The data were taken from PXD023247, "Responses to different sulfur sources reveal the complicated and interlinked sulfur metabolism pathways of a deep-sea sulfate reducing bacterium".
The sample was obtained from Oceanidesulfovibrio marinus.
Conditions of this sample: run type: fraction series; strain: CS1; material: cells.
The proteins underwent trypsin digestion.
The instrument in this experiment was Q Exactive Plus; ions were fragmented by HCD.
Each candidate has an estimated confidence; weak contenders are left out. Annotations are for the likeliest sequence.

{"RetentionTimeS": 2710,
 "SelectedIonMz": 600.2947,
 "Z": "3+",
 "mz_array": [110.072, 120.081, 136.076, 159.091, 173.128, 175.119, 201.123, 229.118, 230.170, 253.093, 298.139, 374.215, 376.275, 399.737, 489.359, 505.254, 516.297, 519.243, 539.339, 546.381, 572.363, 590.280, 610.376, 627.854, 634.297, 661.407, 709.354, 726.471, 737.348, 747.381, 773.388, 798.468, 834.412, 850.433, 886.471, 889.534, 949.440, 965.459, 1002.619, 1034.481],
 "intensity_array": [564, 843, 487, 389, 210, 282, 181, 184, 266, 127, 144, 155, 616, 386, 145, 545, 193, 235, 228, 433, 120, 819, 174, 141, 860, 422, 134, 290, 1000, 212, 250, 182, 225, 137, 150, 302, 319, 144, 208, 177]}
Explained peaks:
m/z 175.119: y1 +R
m/z 374.215: y3 +QA
m/z 505.254: y4 +M
m/z 634.297: y5 +E
m/z 747.381: y6 +L
m/z 834.412: y7 +S
m/z 949.440: y8 +D
m/z 519.243: b2 +[+229.1629]-C[+57.0215]E
m/z 590.280: b3 +A
m/z 737.348: b4 +F
m/z 850.433: b5 +L
m/z 965.459: b6 +D
m/z 1034.481: b7-H2O
m/z 709.354: a4
m/z 173.128: internal-SL-CO
m/z 201.123: internal-SL
m/z 229.118: internal-LD
m/z 120.081: F immonium
m/z 230.170: intact tag
ID: [+229.1629]-C[+57.0215]EAFLDSLEMQAR
Confidence: 0.99
PTMs: a TMT 6/10/11-plex tag on the N-terminus and carbamidomethylation on C1; Theoretical neutral mass: 1797.8592 Da; Bonds covered: 10 of 12; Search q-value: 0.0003; Protein: CoA protein activase (DQK91_20115, A0A6P1ZAP5); Taxon: Oceanidesulfovibrio marinus